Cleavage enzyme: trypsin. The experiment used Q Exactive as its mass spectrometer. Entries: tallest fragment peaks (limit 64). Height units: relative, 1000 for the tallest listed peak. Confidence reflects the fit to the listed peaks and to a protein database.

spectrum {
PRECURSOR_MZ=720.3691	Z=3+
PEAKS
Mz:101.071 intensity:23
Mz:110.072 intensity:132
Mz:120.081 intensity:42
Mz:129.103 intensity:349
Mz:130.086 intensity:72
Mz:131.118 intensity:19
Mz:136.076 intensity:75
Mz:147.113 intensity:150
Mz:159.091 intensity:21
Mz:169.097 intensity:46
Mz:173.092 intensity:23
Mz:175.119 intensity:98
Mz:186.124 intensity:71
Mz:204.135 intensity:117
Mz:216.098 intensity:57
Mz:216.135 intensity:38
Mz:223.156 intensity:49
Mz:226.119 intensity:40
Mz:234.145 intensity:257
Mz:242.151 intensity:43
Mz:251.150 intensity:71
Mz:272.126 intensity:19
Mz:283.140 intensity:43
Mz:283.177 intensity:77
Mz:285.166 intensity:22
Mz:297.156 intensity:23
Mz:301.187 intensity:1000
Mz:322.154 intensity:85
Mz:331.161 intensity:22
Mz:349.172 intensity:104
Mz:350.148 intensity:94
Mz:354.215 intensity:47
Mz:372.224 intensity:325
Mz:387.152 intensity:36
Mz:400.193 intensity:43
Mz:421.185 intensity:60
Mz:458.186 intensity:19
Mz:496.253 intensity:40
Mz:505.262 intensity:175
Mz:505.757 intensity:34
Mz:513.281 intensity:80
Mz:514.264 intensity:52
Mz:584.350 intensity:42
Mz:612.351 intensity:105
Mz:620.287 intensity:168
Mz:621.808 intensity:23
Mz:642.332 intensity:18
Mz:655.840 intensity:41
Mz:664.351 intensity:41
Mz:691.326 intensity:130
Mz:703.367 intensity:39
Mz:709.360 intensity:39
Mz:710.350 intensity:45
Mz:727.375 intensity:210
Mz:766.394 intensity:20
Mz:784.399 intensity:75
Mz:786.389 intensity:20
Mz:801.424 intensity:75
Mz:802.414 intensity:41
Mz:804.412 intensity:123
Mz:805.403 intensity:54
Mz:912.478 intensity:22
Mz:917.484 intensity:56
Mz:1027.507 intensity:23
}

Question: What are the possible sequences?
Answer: QRDIVDGKDSQILAN[+0.9840]GVDSK
Assignment confidence: 99%

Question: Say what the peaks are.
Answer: 101.07 is a1, 129.10 is y1-H2O, 130.09 is y1-NH3, 147.11 is y1, 216.14 is y2-H2O, 234.15 is y2, 272.13 is int VDG, 285.17 is b2, 331.16 is y3-H2O, 349.17 is y3, 387.15 is int N[+0.9840]GVD, 400.19 is b3, 496.25 is b4-NH3, 505.26 is y5, 505.76 is b9-NH3^2, 513.28 is b4, 514.26 is b9^2, 584.35 is a5, 612.35 is b5, 620.29 is y6, 621.81 is b11^2, 691.33 is y7, 709.36 is b6-H2O, 710.35 is b6-NH3, 727.38 is b6, 766.39 is b7-H2O, 784.40 is b7, 786.39 is y8-H2O, 804.41 is y8, 912.48 is b8, 917.48 is y9, 1027.51 is b9

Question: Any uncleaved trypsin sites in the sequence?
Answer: 2, C-terminal to R2 and K8.

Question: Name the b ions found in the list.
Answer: b2, b3, b4, b5, b6, b7, b8, b9 and b11.

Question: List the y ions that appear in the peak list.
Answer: y1, y2, y3, y5, y6, y7, y8 and y9.

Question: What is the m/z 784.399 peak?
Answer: m/z 784.399, ion b7, the first 7 residues (QRDIVDG), charge 1+.